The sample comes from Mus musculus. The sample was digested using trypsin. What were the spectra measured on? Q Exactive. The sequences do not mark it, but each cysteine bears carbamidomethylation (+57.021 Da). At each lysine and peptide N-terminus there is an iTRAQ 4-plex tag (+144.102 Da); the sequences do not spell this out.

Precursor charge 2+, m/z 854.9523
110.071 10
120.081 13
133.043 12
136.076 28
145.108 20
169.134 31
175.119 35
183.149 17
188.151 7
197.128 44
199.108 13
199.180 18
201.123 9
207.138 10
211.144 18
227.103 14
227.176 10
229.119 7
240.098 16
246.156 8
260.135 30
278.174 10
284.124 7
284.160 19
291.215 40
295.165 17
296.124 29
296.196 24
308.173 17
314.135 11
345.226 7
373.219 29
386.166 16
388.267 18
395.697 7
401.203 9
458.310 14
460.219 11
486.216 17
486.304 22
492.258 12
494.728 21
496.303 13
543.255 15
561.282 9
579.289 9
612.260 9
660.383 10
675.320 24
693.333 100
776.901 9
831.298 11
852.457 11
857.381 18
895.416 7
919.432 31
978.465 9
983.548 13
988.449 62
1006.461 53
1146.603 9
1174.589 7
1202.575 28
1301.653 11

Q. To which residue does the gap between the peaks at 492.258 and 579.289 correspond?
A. A residue mass of 87.032, that of serine (S), matches the observed gap of 87.031.

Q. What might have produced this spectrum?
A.
1. YPSSNPESPVVILY (99%)

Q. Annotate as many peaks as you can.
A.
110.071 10 ?
120.081 13 ?
133.043 12 ?
136.076 28 imm(Y)
145.108 20 cleaved tag
169.134 31 ?
175.119 35 ?
183.149 17 ?
188.151 7 ?
197.128 44 ?
199.108 13 ?
199.180 18 ?
201.123 9 ?
207.138 10 ?
211.144 18 ?
227.103 14 ?
227.176 10 ?
229.119 7 ?
240.098 16 ?
246.156 8 ?
260.135 30 ?
278.174 10 ?
284.124 7 ?
284.160 19 int. SPV
291.215 40 ?
295.165 17 y2
296.124 29 int. PES-H2O
296.196 24 int. PVV
308.173 17 b1
314.135 11 int. PES
345.226 7 ?
373.219 29 ?
386.166 16 int. PSSN
388.267 18 ?
395.697 7 ?
401.203 9 ?
458.310 14 ?
460.219 11 ?
486.216 17 ?
486.304 22 ?
492.258 12 b3
494.728 21 ?
496.303 13 ?
543.255 15 ?
561.282 9 b4-H2O
579.289 9 b4
612.260 9 int. PSSNPE
660.383 10 ?
675.320 24 b5-H2O
693.333 100 b5
776.901 9 ?
831.298 11 ?
852.457 11 ?
857.381 18 ?
895.416 7 ?
919.432 31 b7
978.465 9 a8
983.548 13 ?
988.449 62 b8-H2O
1006.461 53 b8
1146.603 9 ?
1174.589 7 a10
1202.575 28 b10
1301.653 11 b11

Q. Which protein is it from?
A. UDP-glucose:glycoprotein glucosyltransferase 1 (Uggt1, Q6P5E4), residues 186 to 199.